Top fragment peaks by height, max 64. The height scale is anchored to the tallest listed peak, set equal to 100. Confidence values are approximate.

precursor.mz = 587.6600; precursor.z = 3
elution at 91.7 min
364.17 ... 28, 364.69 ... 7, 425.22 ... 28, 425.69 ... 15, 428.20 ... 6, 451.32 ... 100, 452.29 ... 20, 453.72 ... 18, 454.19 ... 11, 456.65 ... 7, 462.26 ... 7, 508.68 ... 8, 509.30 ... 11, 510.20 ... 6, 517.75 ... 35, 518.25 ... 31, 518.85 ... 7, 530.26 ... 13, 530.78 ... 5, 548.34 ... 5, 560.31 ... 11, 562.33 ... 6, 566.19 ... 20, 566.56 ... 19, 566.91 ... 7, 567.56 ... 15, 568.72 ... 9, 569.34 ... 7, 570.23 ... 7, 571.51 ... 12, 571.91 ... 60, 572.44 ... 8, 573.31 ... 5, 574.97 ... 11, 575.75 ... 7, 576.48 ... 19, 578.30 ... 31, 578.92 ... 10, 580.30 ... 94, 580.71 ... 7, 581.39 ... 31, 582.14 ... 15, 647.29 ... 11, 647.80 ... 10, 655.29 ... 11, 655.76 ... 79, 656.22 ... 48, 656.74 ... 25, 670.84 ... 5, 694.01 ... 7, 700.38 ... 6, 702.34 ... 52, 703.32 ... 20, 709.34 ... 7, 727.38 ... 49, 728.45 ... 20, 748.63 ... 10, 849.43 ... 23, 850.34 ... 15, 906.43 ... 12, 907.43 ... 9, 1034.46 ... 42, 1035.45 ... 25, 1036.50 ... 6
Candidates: {"(tmtpro)-PWNFGQFEK(tmtpro)": "99%"}
Calculated monoisotopic mass: 1759.9543 Da
Intensity explained: 57%
Bonds covered: 6 of 8
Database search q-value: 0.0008
Residues the ladder does not order: P1-N3
Fragment ions: 364.17: y3²⁺, 425.22: b4²⁺, 428.20: y4²⁺, 451.32: y1, 452.29: y1 13C, 453.72: b5²⁺, 456.65: y5²⁺, 508.68: b6-H2O²⁺, 517.75: b6²⁺, 530.26: y6²⁺, 560.31: a2, 562.33: y2-H2O, 580.30: y2, 655.76: b8²⁺, 702.34: b3, 703.32: b3 13C, 709.34: y3-H2O, 727.38: y3, 728.45: y3 13C, 849.43: b4, 850.34: b4 13C, 906.43: b5, 907.43: b5 13C, 1034.46: b6, 1035.45: b6 13C

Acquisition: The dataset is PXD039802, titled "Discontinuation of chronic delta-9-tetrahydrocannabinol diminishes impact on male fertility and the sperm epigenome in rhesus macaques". The sample under study is from Macaca mulatta. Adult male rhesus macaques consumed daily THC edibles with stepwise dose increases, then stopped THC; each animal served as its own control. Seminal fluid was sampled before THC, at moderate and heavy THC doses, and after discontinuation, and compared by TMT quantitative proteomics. The sample: run type: fraction series; material: seminal fluid; mixed conditions: pre-THC, moderate THC, heavy THC and post-discontinuation samples plus pooled reference. The proteins were cleaved with trypsin. Data acquired on Orbitrap Fusion. Expect fragment mass errors of up to 0.5 m/z.